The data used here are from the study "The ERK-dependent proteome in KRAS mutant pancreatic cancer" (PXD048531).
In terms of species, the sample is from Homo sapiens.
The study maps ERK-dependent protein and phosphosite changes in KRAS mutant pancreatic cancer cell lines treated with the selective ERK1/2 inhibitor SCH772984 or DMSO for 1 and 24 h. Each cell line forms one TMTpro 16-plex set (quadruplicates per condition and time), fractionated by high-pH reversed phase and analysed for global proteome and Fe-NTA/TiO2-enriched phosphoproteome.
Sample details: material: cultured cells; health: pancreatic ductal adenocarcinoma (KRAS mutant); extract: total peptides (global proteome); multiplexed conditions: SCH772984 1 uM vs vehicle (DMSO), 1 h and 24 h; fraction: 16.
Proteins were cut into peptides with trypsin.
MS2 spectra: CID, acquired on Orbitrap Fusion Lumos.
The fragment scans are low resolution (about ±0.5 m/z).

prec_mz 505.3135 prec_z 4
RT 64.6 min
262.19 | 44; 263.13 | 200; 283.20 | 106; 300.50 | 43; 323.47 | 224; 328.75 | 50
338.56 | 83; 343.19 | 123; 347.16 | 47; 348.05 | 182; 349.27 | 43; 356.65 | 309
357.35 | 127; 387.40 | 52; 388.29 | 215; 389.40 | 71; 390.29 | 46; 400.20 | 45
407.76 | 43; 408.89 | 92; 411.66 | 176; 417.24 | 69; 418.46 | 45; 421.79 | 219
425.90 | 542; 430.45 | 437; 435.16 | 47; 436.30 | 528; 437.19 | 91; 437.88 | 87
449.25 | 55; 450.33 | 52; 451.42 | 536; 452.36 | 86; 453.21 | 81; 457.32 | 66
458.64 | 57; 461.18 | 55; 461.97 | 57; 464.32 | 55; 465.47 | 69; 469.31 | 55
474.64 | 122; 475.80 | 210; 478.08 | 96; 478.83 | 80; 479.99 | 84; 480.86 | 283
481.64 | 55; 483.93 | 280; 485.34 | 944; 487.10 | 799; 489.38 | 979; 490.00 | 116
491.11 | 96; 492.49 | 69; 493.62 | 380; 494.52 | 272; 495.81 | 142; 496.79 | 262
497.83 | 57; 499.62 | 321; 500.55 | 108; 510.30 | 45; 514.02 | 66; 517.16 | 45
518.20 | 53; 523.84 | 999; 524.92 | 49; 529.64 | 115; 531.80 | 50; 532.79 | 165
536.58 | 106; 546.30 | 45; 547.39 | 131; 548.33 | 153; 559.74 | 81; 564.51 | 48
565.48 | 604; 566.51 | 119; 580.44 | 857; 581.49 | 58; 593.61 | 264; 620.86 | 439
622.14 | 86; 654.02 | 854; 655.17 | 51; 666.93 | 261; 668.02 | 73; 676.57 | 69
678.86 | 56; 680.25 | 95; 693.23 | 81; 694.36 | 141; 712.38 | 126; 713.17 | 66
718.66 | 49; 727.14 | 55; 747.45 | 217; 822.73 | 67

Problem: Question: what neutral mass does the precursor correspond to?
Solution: That works out to 2017.225 Da: (m/z − 1.00728) × 4.

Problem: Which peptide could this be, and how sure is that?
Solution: (tmtpro)-IK(tmtpro)PVLM(ox)M(ox)NK(tmtpro)
Probability correct: 0.99

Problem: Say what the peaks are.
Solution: 425.90 is b2²⁺ | 430.45 is y4²⁺ | 451.42 is y1 | 452.36 is y1+i | 487.10 is y5²⁺ | 523.84 is b4²⁺ | 536.58 is y6²⁺ | 547.39 is y2-H2O | 565.48 is y2 | 566.51 is y2+i | 580.44 is b5²⁺ | 654.02 is b6²⁺ | 694.36 is y3-H2O | 712.38 is y3

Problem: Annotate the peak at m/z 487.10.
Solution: The ion observed at m/z 487.10 is y5²⁺. It represents the last 5 residues (LMMNK), charge 2+.